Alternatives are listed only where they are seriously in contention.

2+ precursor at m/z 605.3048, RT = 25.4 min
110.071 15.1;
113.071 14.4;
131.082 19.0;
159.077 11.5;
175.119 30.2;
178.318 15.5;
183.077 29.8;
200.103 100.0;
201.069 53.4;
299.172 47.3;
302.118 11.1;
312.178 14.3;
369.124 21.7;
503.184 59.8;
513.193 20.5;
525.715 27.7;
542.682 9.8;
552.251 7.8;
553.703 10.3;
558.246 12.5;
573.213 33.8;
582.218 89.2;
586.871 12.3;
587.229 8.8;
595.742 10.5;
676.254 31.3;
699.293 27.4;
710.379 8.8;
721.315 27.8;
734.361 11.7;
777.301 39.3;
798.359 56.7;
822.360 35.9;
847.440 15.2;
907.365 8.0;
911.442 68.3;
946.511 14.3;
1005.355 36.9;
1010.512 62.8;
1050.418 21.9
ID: AQVIVM[Oxidation]NHPGQ
Match confidence: 0.95
PTMs: oxidation on M6; Formula: C51H84N16O16S; Theoretical neutral mass: 1208.5972 Da; Matched intensity: 40%; Cleavages seen: 5 of 10; Termini: one end was not made by the enzyme
Assignments:
110.071 15.1 Imm-H;
113.071 14.4 ?;
131.082 19.0 ?;
159.077 11.5 ?;
175.119 30.2 ?;
178.318 15.5 ?;
183.077 29.8 b2-NH3;
200.103 100.0 b2;
201.069 53.4 ?;
299.172 47.3 b3;
302.118 11.1 ?;
312.178 14.3 ?;
369.124 21.7 ?;
503.184 59.8 ?;
513.193 20.5 ?;
525.715 27.7 ?;
542.682 9.8 ?;
552.251 7.8 y5;
553.703 10.3 ?;
558.246 12.5 ?;
573.213 33.8 ?;
582.218 89.2 ?;
586.871 12.3 ?;
587.229 8.8 ?;
595.742 10.5 ?;
676.254 31.3 ?;
699.293 27.4 y6;
710.379 8.8 ?;
721.315 27.8 ?;
734.361 11.7 y7-CH4SO;
777.301 39.3 ?;
798.359 56.7 y7;
822.360 35.9 ?;
847.440 15.2 y8-CH4SO;
907.365 8.0 ?;
911.442 68.3 y8;
946.511 14.3 y9-CH4SO;
1005.355 36.9 ?;
1010.512 62.8 y9;
1050.418 21.9 ?

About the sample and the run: Species listed for the study: Yarrowia lipolytica and Rhodotorula toruloides. Conditions of this sample: strain: IFO0880; material: cells; method: label-free data-dependent acquisition, Orbitrap Fusion Lumos. Digestion was done with trypsin. Ions fragmented via HCD.